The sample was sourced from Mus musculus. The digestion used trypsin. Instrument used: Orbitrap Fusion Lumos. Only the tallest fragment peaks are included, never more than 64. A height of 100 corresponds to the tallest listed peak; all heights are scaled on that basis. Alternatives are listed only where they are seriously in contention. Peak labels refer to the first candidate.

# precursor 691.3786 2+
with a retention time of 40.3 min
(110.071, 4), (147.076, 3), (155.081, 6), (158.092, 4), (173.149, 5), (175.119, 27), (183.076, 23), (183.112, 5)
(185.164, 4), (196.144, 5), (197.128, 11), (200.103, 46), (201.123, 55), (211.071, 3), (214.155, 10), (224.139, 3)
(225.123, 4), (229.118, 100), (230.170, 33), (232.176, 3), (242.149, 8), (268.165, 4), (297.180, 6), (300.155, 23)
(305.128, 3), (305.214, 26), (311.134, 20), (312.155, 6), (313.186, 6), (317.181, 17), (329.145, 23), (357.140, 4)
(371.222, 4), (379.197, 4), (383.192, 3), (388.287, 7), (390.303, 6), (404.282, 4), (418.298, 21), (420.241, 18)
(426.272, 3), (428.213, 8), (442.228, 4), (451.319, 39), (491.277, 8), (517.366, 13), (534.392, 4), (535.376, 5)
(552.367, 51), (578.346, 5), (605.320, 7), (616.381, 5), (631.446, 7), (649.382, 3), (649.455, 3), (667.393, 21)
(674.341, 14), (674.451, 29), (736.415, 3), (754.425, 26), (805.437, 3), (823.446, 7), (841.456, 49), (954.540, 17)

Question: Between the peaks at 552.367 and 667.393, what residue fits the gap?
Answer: That is a gap of 115.026, so it matches aspartate (D) (residue mass 115.027).

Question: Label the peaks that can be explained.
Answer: internal-AQ at 200.10 | a2 at 201.12 | internal-QL-CO at 214.16 | b2 at 229.12 | internal-QL at 242.15 | b3 at 300.16 | tag ion at 305.21 | internal-EAQ-H2O at 311.13 | internal-AQL at 313.19 | internal-EAQ at 329.15 | b4 at 428.21 | internal-EAQL at 442.23 | y1 at 451.32 | y2 at 552.37 | y3-H2O at 649.38 | y3 at 667.39 | y4-H2O at 736.42 | y4 at 754.43 | y5-H2O at 823.45 | y5 at 841.46 | y6 at 954.54

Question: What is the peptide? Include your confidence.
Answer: VEAQLSSDTK[TMTpro]
P(correct): 0.99
Alternatives: -

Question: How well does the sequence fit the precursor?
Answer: Theoretical m/z = 691.3783, thus error = +0.4 ppm.

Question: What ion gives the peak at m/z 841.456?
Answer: m/z 841.456 is due to y5, that is, the last 5 residues (SSDTK), charge 1+.

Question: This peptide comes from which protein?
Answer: Inhibitor of nuclear factor kappa-B kinase-interacting protein (Ikbip, Q9DBZ1), residues 224 to 233.

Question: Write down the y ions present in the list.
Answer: y1, y2, y3, y4, y5 and y6.